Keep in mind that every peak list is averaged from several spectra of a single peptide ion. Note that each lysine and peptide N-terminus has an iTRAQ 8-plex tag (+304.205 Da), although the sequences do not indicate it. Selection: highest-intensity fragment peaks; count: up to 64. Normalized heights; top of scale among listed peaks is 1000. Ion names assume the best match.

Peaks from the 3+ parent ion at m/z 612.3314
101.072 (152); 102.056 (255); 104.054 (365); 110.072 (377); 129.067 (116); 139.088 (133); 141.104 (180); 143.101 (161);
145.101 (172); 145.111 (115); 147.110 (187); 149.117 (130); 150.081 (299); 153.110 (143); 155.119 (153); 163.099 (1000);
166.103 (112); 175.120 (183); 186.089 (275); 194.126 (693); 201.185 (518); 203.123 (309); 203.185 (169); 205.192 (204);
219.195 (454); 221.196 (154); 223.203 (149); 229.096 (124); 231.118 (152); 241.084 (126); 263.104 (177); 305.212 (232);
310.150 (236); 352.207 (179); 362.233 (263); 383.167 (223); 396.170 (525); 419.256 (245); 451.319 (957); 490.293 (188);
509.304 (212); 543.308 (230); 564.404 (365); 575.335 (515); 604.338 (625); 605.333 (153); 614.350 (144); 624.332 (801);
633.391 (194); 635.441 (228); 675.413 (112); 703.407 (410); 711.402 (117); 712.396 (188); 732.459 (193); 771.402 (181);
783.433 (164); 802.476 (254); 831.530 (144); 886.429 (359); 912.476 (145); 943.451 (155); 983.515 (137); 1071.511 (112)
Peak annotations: 451.32 (y1); 564.40 (y2); 635.44 (y3); 362.23 (b1); 509.30 (b2); 624.33 (b3); 771.40 (b4); 886.43 (b5); 943.45 (b6); 1071.51 (b7); 101.07 (imm Q); 102.06 (imm E); 305.21 (tag ion)
Peptide call: GFDFDGQEALK [0.99]
Modified residues: only the fixed ones
Molecular formula: C69[13C]14H127N19[15N]2O25
Monoisotopic mass: 1833.9722 Da
Share of listed intensity explained: 25%
Taxon: Escherichia coli

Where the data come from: Sample species: Escherichia coli. The spectra were recorded with HCD fragmentation.